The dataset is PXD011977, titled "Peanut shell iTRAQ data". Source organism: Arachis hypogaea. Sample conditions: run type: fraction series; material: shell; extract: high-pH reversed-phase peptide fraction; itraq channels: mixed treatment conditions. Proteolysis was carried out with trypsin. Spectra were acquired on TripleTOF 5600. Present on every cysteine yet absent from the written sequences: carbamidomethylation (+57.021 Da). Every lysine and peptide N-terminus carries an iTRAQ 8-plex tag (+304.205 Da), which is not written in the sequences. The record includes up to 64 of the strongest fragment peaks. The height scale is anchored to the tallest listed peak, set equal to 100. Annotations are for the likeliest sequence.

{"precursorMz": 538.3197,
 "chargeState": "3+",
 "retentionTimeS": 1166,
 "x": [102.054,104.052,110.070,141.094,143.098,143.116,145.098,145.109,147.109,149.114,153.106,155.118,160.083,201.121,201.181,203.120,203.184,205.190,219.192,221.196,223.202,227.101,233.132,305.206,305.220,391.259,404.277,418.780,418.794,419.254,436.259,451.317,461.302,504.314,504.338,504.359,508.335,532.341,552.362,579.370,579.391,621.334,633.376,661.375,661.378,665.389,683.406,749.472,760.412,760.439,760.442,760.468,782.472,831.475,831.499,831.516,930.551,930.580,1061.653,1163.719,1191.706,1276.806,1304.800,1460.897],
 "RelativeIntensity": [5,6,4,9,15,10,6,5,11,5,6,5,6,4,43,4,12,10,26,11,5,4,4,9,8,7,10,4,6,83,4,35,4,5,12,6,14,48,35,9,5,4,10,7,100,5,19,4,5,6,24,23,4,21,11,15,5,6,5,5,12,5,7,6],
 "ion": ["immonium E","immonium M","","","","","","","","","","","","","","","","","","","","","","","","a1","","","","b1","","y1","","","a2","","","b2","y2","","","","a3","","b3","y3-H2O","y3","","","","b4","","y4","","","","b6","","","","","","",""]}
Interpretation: NIEVAVMTK
Confidence: 99%
Could also be: -
Elemental formula: C57[13C]14H125N17[15N]2O20S; Monoisotopic mass: 1611.9479 Da; Bond coverage: 8 of 8; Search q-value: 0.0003; Source protein: Proteasome subunit alpha type (Ahy_A01g003955, A0A445EUM0); Residues the ladder does not order: none